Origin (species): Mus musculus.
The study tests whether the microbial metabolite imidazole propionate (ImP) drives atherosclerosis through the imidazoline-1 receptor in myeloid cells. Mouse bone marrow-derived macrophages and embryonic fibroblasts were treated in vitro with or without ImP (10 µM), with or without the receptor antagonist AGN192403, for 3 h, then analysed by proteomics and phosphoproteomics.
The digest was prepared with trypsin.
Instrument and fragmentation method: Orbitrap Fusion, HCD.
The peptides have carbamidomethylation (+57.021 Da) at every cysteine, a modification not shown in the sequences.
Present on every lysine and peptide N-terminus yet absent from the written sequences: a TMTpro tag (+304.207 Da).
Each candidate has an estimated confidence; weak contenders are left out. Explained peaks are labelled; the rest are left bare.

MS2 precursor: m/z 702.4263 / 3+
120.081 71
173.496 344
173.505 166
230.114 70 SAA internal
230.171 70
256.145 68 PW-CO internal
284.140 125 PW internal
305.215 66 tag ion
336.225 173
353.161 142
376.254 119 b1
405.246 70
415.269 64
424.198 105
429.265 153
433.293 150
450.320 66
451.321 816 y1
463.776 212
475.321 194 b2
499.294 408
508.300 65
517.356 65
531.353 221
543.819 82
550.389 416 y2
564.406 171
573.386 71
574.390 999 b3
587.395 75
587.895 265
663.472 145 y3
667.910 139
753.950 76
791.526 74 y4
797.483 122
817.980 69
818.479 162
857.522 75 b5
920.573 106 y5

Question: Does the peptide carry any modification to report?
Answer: Nope.

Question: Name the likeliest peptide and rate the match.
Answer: AVVPWSAAVEQLVK (99%)

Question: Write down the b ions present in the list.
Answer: b1, b2, b3 and b5.

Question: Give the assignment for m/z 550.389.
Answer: The peak at m/z 550.389 is assigned to y2, which represents the last 2 residues (VK), charge 1+.